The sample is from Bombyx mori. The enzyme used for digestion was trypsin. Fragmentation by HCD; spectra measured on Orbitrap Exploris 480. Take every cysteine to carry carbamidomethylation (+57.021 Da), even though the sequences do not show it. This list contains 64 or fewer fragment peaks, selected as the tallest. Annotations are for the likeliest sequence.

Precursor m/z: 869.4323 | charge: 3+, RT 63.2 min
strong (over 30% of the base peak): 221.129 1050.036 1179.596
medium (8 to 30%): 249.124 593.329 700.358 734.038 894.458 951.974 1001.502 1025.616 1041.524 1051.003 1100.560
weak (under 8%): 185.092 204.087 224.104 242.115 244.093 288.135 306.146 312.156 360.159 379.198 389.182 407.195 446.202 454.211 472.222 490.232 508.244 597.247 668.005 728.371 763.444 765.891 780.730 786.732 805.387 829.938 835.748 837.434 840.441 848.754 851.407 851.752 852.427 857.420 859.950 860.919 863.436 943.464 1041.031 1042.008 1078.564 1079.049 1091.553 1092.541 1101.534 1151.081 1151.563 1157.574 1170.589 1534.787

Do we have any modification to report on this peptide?
No modifications to list.

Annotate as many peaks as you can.
m/z 763.444: y7
m/z 593.329: y10 2+
m/z 765.891: y13 2+
m/z 829.938: y14 2+
m/z 894.458: y15 2+
m/z 951.974: y16 2+
m/z 1001.502: y17 2+
m/z 1050.036: y18 2+
m/z 1100.560: y19 2+
m/z 1151.081: y20 2+
m/z 1179.596: y21 2+
m/z 786.732: y21 3+
m/z 835.748: y22 3+
m/z 249.124: b2
m/z 306.146: b3
m/z 407.195: b4
m/z 508.244: b5
m/z 943.464: y16-NH3 2+
m/z 1041.031: y18-H2O 2+
m/z 1041.524: y18-NH3 2+
m/z 1091.553: y19-H2O 2+
m/z 1170.589: y21-H2O 2+
m/z 288.135: b3-H2O
m/z 389.182: b4-H2O
m/z 490.232: b5-H2O
m/z 221.129: a2
m/z 379.198: a4
m/z 863.436: p-H2O 3+
m/z 312.156: internal-PVD

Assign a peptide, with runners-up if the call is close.
TFGTTPVDEKESEHREGFTALVR
Estimated confidence: 99%